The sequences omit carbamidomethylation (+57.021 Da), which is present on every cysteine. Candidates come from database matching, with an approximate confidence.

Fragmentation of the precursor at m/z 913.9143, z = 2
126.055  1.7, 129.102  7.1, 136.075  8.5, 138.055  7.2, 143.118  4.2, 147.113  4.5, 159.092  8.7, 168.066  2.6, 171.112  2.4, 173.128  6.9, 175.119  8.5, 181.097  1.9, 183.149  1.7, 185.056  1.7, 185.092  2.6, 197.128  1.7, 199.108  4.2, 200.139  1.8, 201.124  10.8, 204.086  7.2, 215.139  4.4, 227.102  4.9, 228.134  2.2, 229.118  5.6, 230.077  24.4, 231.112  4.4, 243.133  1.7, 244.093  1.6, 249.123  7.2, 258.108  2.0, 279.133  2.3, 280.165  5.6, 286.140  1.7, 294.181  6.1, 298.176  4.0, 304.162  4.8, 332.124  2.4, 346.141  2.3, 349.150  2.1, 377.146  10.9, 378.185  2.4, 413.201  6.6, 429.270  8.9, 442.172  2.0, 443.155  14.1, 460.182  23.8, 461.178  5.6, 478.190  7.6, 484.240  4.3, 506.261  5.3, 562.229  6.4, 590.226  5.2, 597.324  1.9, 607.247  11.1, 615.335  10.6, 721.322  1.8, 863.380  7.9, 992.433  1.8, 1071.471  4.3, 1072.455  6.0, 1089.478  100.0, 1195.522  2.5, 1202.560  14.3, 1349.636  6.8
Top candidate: DNFTFIPEGTNGTEER 0.99
Monoisotopic mass: 1825.8119 Da; Error: +1.2 ppm; Share of listed intensity explained: 56%; Cleavages seen: 9 of 15; Protein match: Dihydropyrimidinase-related protein 2 (dpysl2a, A0A8M1RM42); Position in protein: 347-362; Protein's organism: Danio rerio
Labelled peaks:
ion	m/z
y1 +R	175.119
y2 +E	304.162
y8	863.380
y9 +E	992.433
y10 +P	1089.478
y11 +I	1202.560
y12 +F	1349.636
b2 +DN	230.077
b3 +F	377.146
b4 +T	478.190
y10-H2O	1071.471
y10-NH3	1072.455
b4-H2O	460.182
b5-H2O	607.247
b6-NH3	721.322
a3	349.150
int PE-CO	199.108
int PE	227.102
int FT-H2O	231.112
int FT	249.123

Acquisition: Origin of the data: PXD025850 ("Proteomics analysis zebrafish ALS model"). Sample species: Danio rerio. Conditions of this sample: material: whole larvae; time: 6 days post fertilization. Enzyme: trypsin. MS used: Q Exactive.